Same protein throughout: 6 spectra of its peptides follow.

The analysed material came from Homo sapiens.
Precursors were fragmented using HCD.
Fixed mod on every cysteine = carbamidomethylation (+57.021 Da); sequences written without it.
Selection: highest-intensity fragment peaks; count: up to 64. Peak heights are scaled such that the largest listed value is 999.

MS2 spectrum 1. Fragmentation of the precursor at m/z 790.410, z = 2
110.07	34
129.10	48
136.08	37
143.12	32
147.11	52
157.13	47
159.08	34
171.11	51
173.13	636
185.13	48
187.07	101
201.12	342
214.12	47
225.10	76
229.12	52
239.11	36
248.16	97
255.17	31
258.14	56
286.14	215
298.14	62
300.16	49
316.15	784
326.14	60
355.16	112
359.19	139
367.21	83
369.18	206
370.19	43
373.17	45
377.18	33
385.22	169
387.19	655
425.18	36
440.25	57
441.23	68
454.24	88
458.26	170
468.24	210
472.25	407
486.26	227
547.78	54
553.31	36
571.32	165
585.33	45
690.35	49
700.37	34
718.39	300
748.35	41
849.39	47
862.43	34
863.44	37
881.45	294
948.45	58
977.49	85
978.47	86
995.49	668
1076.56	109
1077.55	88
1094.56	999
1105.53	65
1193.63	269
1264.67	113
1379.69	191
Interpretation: SLDAVVNYFVSHTK (prob. 99%)
Peak assignments: H immonium at 110.07 | y1-H2O at 129.10 | Y immonium at 136.08 | internal-AV-CO at 143.12 | y1 at 147.11 | internal-DA-CO at 159.08 | internal-AV at 171.11 | a2 at 173.13 | internal-DA at 187.07 | b2 at 201.12 | internal-VN at 214.12 | internal-SH at 225.10 | internal-LD at 229.12 | internal-HT at 239.11 | y2 at 248.16 | internal-DAV at 286.14 | b3-H2O at 298.14 | internal-LDA at 300.16 | b3 at 316.15 | internal-SHT at 326.14 | a4 at 359.19 | y3-H2O at 367.21 | b4-H2O at 369.18 | internal-VNY at 377.18 | y3 at 385.22 | b4 at 387.19 | internal-NYF at 425.18 | y7^2 at 441.23 | y4-H2O at 454.24 | a5 at 458.26 | b5-H2O at 468.24 | y4 at 472.25 | b5 at 486.26 | y9^2 at 547.78 | y5-H2O at 553.31 | y5 at 571.32 | b6 at 585.33 | y12^2 at 690.35 | y6-H2O at 700.37 | y6 at 718.39 | b8 at 862.43 | y7-H2O at 863.44 | y7 at 881.45 | y8-H2O at 977.49 | y8-NH3 at 978.47 | y8 at 995.49 | y9-H2O at 1076.56 | y9 at 1094.56 | y10 at 1193.63 | y11 at 1264.67 | y12 at 1379.69

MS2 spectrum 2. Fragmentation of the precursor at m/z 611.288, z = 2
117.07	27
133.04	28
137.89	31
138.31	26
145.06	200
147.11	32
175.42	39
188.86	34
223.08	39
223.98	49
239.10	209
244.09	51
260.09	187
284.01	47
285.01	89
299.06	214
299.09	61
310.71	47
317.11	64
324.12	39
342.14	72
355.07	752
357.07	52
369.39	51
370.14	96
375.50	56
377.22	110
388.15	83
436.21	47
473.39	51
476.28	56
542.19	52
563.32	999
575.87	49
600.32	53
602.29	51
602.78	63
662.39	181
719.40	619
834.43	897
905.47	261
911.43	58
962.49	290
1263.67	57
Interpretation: SGDGADGVSVTTR (prob. 99%)
Peak assignments: a2 at 117.07 | b2 at 145.06 | internal-DGA at 244.09 | b3 at 260.09 | b4-H2O at 299.09 | b4 at 317.11 | b5-H2O at 370.14 | y3 at 377.22 | b5 at 388.15 | y4 at 476.28 | b7-H2O at 542.19 | y5 at 563.32 | y6 at 662.39 | y7 at 719.40 | y8 at 834.43 | y9 at 905.47 | y10 at 962.49

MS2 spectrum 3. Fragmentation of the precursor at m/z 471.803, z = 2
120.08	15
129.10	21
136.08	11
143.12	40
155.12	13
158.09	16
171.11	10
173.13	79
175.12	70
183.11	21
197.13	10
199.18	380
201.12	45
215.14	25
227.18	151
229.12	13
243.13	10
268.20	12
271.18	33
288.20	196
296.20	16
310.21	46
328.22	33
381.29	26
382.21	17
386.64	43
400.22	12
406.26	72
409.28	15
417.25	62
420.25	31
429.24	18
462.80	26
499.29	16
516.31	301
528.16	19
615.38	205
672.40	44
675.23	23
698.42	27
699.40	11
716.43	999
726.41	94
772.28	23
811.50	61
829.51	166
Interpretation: ILTVVELR (prob. 99%)
Peak assignments: y1-NH3 at 158.09 | internal-TV-CO at 173.13 | y1 at 175.12 | internal-TV-H2O at 183.11 | internal-LT-H2O at 197.13 | a2 at 199.18 | internal-TV at 201.12 | internal-LT at 215.14 | b2 at 227.18 | internal-VE at 229.12 | internal-EL at 243.13 | y2-NH3 at 271.18 | y2 at 288.20 | b3-H2O at 310.21 | b3 at 328.22 | y3-NH3 at 400.22 | y7-H2O^2 at 406.26 | b4-H2O at 409.28 | y3 at 417.25 | internal-TVVE at 429.24 | p-H2O^2 at 462.80 | y4-NH3 at 499.29 | y4 at 516.31 | y5 at 615.38 | y6-H2O at 698.42 | y6-NH3 at 699.40 | y6 at 716.43 | y7-H2O at 811.50 | y7 at 829.51

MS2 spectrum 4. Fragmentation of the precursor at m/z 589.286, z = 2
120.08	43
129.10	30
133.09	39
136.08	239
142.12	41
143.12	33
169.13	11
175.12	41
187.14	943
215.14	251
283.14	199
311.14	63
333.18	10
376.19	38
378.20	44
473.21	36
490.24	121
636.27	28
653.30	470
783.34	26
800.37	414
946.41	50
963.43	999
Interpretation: TIYFYNSNR (prob. 99%)
Peak assignments: F immonium at 120.08 | Y immonium at 136.08 | y1 at 175.12 | a2 at 187.14 | b2 at 215.14 | internal-YF-CO at 283.14 | internal-YF at 311.14 | y3 at 376.19 | b3 at 378.20 | y4-NH3 at 473.21 | y4 at 490.24 | y5-NH3 at 636.27 | y5 at 653.30 | y6-NH3 at 783.34 | y6 at 800.37 | y7-NH3 at 946.41 | y7 at 963.43

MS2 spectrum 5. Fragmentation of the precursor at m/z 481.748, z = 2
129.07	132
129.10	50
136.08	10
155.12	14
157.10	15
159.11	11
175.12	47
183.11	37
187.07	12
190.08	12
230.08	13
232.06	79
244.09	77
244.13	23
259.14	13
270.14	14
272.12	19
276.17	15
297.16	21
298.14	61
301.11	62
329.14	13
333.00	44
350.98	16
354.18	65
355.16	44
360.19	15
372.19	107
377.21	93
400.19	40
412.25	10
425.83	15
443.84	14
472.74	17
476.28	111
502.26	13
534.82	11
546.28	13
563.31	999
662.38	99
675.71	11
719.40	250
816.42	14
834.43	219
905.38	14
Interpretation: GADGVSVTTR (prob. 99%)
Peak assignments: b2 at 129.07 | internal-GV-CO at 129.10 | internal-GV at 157.10 | y1 at 175.12 | internal-AD at 187.07 | b3 at 244.09 | internal-GVS at 244.13 | y2-NH3 at 259.14 | internal-DGV at 272.12 | y2 at 276.17 | b4 at 301.11 | y3-NH3 at 360.19 | a5 at 372.19 | y3 at 377.21 | b5 at 400.19 | p-H2O^2 at 472.74 | y4 at 476.28 | y5-NH3 at 546.28 | y5 at 563.31 | y6 at 662.38 | y7 at 719.40 | y8-H2O at 816.42 | y8 at 834.43

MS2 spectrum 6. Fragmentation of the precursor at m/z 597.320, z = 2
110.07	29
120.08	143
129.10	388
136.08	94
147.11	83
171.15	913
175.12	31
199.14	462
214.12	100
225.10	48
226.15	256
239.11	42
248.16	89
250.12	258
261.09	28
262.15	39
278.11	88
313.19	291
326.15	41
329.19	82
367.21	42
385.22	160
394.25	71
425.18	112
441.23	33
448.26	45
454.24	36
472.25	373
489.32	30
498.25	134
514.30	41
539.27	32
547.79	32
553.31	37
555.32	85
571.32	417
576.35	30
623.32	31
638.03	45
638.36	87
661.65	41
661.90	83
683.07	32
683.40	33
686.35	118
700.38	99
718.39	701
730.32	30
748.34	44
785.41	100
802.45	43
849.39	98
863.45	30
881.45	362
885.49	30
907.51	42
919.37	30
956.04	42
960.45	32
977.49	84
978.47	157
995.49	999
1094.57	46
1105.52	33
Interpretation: VVNYFVSHTK (prob. 99%)
Peak assignments: H immonium at 110.07 | F immonium at 120.08 | y1-H2O at 129.10 | Y immonium at 136.08 | y1 at 147.11 | a2 at 171.15 | b2 at 199.14 | internal-VN at 214.12 | internal-SH at 225.10 | internal-HT at 239.11 | y2 at 248.16 | internal-NY-CO at 250.12 | internal-NY at 278.11 | b3 at 313.19 | internal-SHT at 326.15 | y3-H2O at 367.21 | y3 at 385.22 | internal-NYF at 425.18 | y7^2 at 441.23 | y4-H2O at 454.24 | y4 at 472.25 | y8^2 at 498.25 | y9-NH3^2 at 539.27 | y9^2 at 547.79 | y5-H2O at 553.31 | y5 at 571.32 | b5 at 623.32 | y6-H2O at 700.38 | y6 at 718.39 | y7-H2O at 863.45 | y7 at 881.45 | y8-H2O at 977.49 | y8-NH3 at 978.47 | y8 at 995.49 | y9 at 1094.57

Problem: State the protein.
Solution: Signal-transducing adaptor protein 2 (STAP2, Q9UGK3).

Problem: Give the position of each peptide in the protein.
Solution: TIYFYNSNR (47-55), ILTVVELR (113-120), SGDGADGVSVTTR (180-192), GADGVSVTTR (183-192), SLDAVVNYFVSHTK (225-238), VVNYFVSHTK (229-238).

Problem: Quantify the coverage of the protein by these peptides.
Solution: 11%, that is 44 of 403 residues.